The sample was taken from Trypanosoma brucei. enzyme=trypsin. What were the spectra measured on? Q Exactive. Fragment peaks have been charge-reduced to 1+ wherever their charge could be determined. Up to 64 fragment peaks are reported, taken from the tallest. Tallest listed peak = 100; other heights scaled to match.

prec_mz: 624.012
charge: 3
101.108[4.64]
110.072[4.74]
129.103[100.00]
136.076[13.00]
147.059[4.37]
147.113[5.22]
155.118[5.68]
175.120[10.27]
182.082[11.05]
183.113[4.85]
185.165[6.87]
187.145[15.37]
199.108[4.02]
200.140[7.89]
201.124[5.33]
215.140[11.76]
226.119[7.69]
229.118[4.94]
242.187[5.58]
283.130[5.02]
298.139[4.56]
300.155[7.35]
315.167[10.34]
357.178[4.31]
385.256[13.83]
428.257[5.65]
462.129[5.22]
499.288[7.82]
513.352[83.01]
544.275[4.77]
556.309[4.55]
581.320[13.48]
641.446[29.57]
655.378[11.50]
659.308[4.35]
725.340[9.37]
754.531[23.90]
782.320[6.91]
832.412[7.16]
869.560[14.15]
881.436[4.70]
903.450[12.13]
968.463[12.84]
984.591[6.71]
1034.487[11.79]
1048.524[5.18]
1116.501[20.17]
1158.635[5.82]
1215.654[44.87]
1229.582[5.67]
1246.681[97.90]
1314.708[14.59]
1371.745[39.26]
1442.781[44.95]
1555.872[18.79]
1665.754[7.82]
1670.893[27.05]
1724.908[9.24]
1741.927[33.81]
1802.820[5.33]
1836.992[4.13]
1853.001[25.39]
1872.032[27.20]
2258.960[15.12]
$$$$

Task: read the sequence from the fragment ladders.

Given a precursor m/z of 624.012 and a charge of 3+, the neutral mass equals 1869.014 Da.

The y series is read from the C-terminus and starts from water plus a proton (19.018):
y1 147.113: +128.095 = K
y? 513.352: +366.239 = residues left unassigned
y? 641.446: +128.094 = K
y? 754.531: +113.085 = L/I
y? 869.560: +115.029 = D
y? 984.591: +115.031 = D
y? 1158.635: +174.044 = residues left unassigned
y? 1215.654: +57.019 = G
y? 1371.745: +156.091 = a mass that would fit R, or G + V
y? 1442.781: +71.036 = A
y? 1555.872: +113.091 = L/I
y? 1670.893: +115.021 = D
y? 1741.927: +71.034 = A
Intact peptide (MH+) less the final y ion: 128.09 = K

b series from the N-terminal end, starting value H+ (1.007):
b2 200.140: +199.133 = a mass that would fit A + K
b3 315.167: +115.027 = D
b5 499.288: +184.121 = a mass that would fit A + L/I
b6 556.309: +57.021 = G
b7 655.378: +99.069 = V
b? 1116.501: +461.123 = residues left unassigned
b? 1229.582: +113.081 = L/I

Together the steps give KADLAGVG{174.044}DDLK{366.239}K, with each open stretch written as its mass. I and L are not distinguished.

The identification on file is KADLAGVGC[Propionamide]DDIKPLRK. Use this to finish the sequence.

174.044 Da is C[Propionamide], whose residues add up to 174.046.
366.239 Da is PLR, whose residues add up to 366.238.
Calculated mass 1869.014 Da; observed 1869.014 Da.

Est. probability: 0.90
Identified fragments: 101.108 is a1, 129.103 is y1-H2O, 147.113 is y1, 183.113 is b2-NH3, 200.140 is b2, 201.124 is int. DL-CO, 229.118 is int. DL, 242.187 is int. IK, 298.139 is b3-NH3, 300.155 is int. ADL, 315.167 is b3, 357.178 is int. DLAG, 462.129 is int. GC[Propionamide]DD, 499.288 is b5, 513.352 is y4, 556.309 is b6, 641.446 is y5, 655.378 is b7, 754.531 is y6, 869.560 is y7, 984.591 is y8, 1116.501 is b11, 1158.635 is y9, 1215.654 is y10, 1229.582 is b12, 1371.745 is y12, 1442.781 is y13, 1555.872 is y14, 1670.893 is y15, 1724.908 is y16-NH3, 1741.927 is y16